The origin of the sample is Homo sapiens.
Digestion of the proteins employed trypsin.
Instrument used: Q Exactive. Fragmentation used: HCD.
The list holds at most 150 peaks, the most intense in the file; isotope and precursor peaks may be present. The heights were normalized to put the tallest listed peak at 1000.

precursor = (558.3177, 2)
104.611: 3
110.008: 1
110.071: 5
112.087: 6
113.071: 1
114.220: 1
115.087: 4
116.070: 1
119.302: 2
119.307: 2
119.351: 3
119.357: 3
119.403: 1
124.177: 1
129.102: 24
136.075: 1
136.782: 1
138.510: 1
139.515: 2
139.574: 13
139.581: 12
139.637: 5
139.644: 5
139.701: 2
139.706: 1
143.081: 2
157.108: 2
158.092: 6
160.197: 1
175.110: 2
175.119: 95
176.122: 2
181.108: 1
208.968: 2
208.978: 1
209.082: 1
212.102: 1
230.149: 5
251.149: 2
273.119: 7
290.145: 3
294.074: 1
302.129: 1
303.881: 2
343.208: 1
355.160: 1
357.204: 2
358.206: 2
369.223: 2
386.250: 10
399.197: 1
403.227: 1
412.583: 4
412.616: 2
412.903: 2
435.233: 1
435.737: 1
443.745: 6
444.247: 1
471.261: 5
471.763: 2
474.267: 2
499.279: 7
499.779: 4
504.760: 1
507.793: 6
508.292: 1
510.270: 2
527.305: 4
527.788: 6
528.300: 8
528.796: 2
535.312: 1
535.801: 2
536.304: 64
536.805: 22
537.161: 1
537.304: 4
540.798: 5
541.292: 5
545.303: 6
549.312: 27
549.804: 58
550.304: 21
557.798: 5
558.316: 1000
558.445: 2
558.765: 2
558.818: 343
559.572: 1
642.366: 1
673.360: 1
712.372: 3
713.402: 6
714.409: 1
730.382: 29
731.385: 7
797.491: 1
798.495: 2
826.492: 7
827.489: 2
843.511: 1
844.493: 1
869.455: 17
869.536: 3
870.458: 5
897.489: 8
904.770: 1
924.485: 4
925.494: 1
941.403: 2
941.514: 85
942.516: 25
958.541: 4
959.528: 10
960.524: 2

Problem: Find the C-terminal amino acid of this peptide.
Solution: Arginine (R).

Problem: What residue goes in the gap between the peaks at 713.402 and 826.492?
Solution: The step is 113.090; leucine or isoleucine (L/I) has residue mass 113.084 and matches it.

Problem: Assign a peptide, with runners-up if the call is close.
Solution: TKRGQAALDR
Confidence: very strong

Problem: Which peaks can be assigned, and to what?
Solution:
* 175.119 = y1+
* 290.145 = y2+
* 403.227 = y3+
* 474.267 = y4+
* 545.303 = y5+
* 673.360 = y6+
* 730.382 = y7+
* 443.745 = y8++
* 507.793 = y9++
* 230.149 = b2+
* 386.250 = b3+
* 642.366 = b6+
* 713.402 = b7+
* 357.204 = b7++
* 826.492 = b8+
* 941.514 = b9+
* 471.261 = b9++
* 157.108 = y1-H2O+
* 158.092 = y1-NH3+
* 273.119 = y2-NH3+
* 712.372 = y7-H2O+
* 869.455 = y8-NH3+
* 435.233 = y8-NH3++
* 499.279 = y9-NH3++
* 369.223 = b3-NH3+
* 924.485 = b9-NH3+
* 798.495 = a8+
* 549.312 = prec-H2O++
* 549.804 = prec-NH3++
* 558.316 = prec++
* 115.087 = internal-AA-CO
* 143.081 = internal-AA
* 112.087 = imm. R-NH3
* 176.122 = y1+ 13C
* 435.737 = y8-NH3++ 13C
* 444.247 = y8++ 13C
* 471.763 = b9++ 13C
* 499.779 = y9-NH3++ 13C
* 508.292 = y9++ 13C
* 550.304 = prec-NH3++ 13C
* 558.818 = prec++ 13C
* 714.409 = b7+ 13C
* 731.385 = y7+ 13C
* 827.489 = b8+ 13C
* 870.458 = y8-NH3+ 13C
* 925.494 = b9-NH3+ 13C
* 942.516 = b9+ 13C

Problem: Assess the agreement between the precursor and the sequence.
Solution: The mass error is +0.1 ppm, as the calculated m/z is 558.3176.